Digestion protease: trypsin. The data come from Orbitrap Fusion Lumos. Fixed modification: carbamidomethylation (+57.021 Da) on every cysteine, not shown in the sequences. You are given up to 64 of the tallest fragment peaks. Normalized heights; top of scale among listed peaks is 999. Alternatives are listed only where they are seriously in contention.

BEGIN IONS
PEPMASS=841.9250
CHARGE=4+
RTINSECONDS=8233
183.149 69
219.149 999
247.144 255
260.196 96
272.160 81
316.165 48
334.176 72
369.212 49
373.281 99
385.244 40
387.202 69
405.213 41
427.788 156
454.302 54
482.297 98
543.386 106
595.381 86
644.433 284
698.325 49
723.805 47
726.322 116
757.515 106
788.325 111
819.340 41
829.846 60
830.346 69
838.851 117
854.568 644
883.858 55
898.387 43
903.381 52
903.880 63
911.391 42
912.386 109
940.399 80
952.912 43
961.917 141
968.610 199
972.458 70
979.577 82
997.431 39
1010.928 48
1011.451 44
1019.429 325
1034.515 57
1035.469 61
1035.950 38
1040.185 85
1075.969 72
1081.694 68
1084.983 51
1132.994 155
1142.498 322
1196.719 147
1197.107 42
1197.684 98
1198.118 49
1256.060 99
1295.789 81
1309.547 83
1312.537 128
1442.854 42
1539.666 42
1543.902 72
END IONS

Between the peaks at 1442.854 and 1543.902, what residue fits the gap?
The gap amounts to 101.048; the matching residue is threonine (T) at residue mass 101.048.

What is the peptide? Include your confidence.
FVSAIEGMHPNQEDHETFVDINPLTGIILK
Est. probability: 0.99

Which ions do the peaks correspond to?
219.15  a2
247.14  b2
260.20  y2
272.16  int SAI
316.17  b3-18
334.18  b3
369.21  int PLTG
373.28  y3
385.24  int LTGI
387.20  b4-18
405.21  b4
427.79  y8^2+
482.30  int PLTGI
543.39  y5
595.38  int PLTGII
644.43  y6
757.52  y7
854.57  y8
911.39  b16^2+
952.91  b17-18^2+
961.92  b17^2+
968.61  y9
972.46  b9
1040.19  y28^3+
1075.97  b19-18^2+
1081.69  y10
1084.98  b19^2+
1142.50  b20^2+
1196.72  y11
1197.11  y21^2+
1256.06  b22^2+
1295.79  y12
1442.85  y13
1543.90  y14

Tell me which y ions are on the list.
y2, y3, y5, y6, y7, y8, y9, y10, y11, y12, y13, y14, y21 and y28.

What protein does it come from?
Lysosome membrane protein 2 (SCARB2, Q14108), residues 349 to 378.